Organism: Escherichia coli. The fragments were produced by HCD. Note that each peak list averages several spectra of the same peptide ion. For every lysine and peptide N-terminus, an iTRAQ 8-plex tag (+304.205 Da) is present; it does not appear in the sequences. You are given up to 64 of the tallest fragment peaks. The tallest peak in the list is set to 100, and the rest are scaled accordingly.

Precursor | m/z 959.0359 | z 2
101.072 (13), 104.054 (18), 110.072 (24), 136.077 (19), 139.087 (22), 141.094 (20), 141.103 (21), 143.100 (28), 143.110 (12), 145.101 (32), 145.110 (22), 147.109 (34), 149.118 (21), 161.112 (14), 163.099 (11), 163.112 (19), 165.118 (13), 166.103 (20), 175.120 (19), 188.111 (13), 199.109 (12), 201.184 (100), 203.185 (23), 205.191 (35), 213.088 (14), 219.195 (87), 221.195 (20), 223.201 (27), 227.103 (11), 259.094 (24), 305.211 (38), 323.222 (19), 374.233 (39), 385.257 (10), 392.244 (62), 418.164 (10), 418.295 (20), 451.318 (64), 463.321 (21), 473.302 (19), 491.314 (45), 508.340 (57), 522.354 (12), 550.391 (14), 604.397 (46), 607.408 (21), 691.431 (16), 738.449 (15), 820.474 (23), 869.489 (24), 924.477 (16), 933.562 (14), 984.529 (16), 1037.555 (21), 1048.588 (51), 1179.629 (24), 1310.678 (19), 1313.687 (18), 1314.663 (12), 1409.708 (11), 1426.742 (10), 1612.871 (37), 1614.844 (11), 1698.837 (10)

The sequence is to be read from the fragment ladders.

The precursor ion (m/z 959.0359, charge 2+) has a neutral mass of 1916.057 Da.

y series, C-terminal end first, starting from the mass of water plus a proton (19.018):
y1 451.318: +432.300 = K(+304.21)
y2 508.340: +57.022 = G
y3 607.408: +99.068 = V
y4 738.449: +131.041 = M
y5 869.489: +131.040 = M
y6 984.529: +115.040 = D
y ion 1313.687: +329.158 = residues not identified by this step
Mass difference, last y ion to MH+: 603.38 = a gap that may be L/I + W, after taking off the terminal +304.21 (this step gives no order)

The b series is read from the N-terminus and starts from a proton (1.007):
b1 392.244: +391.237 = S with the terminal +304.21
b2 491.314: +99.070 = V
b3 604.397: +113.083 = L/I
b4 691.431: +87.034 = S
b5 820.474: +129.043 = E
b6 933.562: +113.088 = L/I
b7 1048.588: +115.026 = D
b8 1179.629: +131.041 = M
b9 1310.678: +131.049 = M
From the last b ion to the whole peptide (MH+ - H2O): 588.38 = residues not identified by this step

The sequence assigned to this spectrum is SVLSELDMMVGK, and its computed mass is 1916.057 Da. These steps cannot tell L from I.

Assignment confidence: confident
Fragment matches: 451.318 y1 | 508.340 y2 | 607.408 y3 | 738.449 y4 | 869.489 y5 | 984.529 y6 | 1313.687 y9 | 1426.742 y10 | 392.244 b1 | 491.314 b2 | 604.397 b3 | 691.431 b4 | 820.474 b5 | 933.562 b6 | 1048.588 b7 | 1179.629 b8 | 1310.678 b9 | 473.302 b2-H2O | 463.321 a2 | 104.054 imm(M) | 305.211 whole tag